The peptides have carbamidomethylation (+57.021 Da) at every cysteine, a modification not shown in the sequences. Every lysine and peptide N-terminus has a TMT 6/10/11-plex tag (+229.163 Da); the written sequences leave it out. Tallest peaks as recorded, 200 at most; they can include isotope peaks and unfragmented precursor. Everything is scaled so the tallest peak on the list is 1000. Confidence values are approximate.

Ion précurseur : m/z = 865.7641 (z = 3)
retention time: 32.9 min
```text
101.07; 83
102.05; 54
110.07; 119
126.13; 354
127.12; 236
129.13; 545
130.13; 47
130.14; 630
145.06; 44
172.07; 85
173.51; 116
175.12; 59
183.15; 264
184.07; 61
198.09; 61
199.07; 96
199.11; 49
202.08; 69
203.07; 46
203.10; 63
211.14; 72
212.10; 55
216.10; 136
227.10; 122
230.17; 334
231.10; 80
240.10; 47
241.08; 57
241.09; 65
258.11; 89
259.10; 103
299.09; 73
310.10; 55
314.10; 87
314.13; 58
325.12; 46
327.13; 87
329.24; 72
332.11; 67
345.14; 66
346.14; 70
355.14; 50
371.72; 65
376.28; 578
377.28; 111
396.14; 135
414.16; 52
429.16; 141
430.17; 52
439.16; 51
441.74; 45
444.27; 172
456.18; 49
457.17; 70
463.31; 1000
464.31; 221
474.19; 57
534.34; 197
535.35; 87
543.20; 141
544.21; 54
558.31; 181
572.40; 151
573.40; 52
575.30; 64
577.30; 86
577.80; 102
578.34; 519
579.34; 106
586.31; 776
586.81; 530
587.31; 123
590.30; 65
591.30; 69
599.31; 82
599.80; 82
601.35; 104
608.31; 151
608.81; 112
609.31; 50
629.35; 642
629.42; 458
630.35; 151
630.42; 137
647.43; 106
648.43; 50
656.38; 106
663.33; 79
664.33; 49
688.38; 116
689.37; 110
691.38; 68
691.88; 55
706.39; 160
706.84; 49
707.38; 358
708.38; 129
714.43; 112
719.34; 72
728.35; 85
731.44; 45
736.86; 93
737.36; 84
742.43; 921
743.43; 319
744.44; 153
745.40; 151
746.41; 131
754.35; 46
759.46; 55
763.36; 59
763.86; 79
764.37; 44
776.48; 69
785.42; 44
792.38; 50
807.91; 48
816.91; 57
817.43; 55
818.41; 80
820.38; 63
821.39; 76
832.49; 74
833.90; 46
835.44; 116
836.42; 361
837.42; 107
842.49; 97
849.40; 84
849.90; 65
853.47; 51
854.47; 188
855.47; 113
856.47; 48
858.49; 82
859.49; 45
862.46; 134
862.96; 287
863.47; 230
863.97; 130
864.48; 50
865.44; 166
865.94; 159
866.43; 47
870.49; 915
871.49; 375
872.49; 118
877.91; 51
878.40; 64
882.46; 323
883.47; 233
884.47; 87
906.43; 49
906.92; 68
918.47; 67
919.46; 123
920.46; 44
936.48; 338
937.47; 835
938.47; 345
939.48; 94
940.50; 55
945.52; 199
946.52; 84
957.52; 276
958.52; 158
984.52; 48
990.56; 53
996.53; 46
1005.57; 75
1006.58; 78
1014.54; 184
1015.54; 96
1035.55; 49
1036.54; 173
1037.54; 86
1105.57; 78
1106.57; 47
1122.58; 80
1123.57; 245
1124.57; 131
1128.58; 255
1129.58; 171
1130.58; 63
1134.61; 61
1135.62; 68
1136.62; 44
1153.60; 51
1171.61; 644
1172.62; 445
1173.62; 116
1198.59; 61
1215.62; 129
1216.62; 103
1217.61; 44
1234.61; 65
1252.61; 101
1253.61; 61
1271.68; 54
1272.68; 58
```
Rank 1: VDNALQSGNSQESVTEQ(deam)DSK
Probability: 0.80
Alternative assignments: something unlisted, 0.20
Marked peaks:
y1 376.28
y2 463.31
y3 578.34
y4 707.38
y5 836.42
y6 937.47
y7 1036.54
y8 1123.57
y9 1252.61
b1 329.24
b2 444.27
b3 558.31
b4 629.35
b5 742.43
b6 870.49
b7 957.52
b8 1014.54
b9 1128.58
b10 1215.62
y4-H2O 689.37
y5-H2O 818.41
y6-H2O 919.46
b6-NH3 853.47
b8-H2O 996.53
b10-NH3 1198.59
a4 601.35
a5 714.43
a6 842.49
SG internal 145.06
GN internal 172.07
NS-H2O internal 184.07
QS-H2O internal 198.09
NS internal 202.08
DS internal 203.07
TE-CO internal 203.10
QS internal 216.10
TE internal 231.10
QE-H2O internal 240.10
SGN-H2O internal 241.09
QE internal 258.11
SGN internal 259.10
Q(deam)DS-H2O internal 314.10
SQE-H2O internal 327.13
Q(deam)DS internal 332.11
SQE internal 345.14
SGNS internal 346.14
imm. Q 101.07
imm. E 102.05
intact tag 230.17
tag reporter 126.13
tag reporter 127.12
tag reporter 129.13
tag reporter 130.13
tag reporter 130.14
y1 M+1 377.28
y2 M+1 464.31
y3 M+1 579.34
b4 M+1 630.35
y4 M+1 708.38
b5 M+1 743.43
y5 M+1 837.42
b6 M+1 871.49
b6 M+2 872.49
y6-H2O M+1 920.46
y6 M+1 938.47
y6 M+2 939.48
b7 M+1 958.52
b8 M+1 1015.54
y7 M+1 1037.54
y8 M+1 1124.57
b9 M+1 1129.58
b9 M+2 1130.58
b10 M+1 1216.62
b10 M+2 1217.61
y9 M+1 1253.61

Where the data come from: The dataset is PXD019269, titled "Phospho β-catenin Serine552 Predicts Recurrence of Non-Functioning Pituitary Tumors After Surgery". The sample derives from Homo sapiens. Digestion enzyme: trypsin. Instrument and fragmentation method: LTQ Orbitrap, HCD.